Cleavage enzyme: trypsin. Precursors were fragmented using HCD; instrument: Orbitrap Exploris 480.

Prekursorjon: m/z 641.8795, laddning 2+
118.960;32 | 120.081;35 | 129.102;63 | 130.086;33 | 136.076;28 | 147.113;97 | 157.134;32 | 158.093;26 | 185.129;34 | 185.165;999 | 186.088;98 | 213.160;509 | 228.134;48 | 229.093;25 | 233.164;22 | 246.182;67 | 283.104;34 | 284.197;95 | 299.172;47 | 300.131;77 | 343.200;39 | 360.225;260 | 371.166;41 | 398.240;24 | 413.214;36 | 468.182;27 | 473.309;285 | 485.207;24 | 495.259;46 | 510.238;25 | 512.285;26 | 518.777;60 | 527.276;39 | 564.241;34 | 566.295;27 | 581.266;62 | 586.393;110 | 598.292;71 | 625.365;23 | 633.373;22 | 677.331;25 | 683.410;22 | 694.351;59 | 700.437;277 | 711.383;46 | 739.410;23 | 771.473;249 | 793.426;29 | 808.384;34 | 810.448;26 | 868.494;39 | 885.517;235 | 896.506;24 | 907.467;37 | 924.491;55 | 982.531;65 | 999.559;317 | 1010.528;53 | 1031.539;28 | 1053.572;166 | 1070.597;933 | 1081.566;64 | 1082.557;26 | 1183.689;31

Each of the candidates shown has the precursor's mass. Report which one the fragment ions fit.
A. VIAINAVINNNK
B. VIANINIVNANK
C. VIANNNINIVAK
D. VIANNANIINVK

D, sequence VIANNANIINVK.

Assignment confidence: 99%
Identified fragments:
- 129.102: y1-H2O
- 130.086: y1-NH3
- 147.113: y1
- 157.134: internal IA-CO
- 158.093: internal AN-CO
- 185.129: internal IA
- 185.165: a2
- 186.088: internal AN
- 213.160: b2
- 228.134: internal NI
- 229.093: internal NN
- 246.182: y2
- 284.197: b3
- 299.172: internal IAN
- 300.131: internal ANN
- 343.200: y3-NH3
- 360.225: y3
- 371.166: internal ANNA
- 398.240: b4
- 413.214: internal IANN
- 473.309: y4
- 495.259: b5-NH3
- 512.285: b5
- 566.295: b6-NH3
- 586.393: y5
- 683.410: y6-NH3
- 700.437: y6
- 771.473: y7
- 793.426: b8-NH3
- 810.448: b8
- 868.494: y8-NH3
- 885.517: y8
- 982.531: y9-NH3
- 999.559: y9
- 1053.572: y10-NH3
- 1070.597: y10
- 1183.689: y11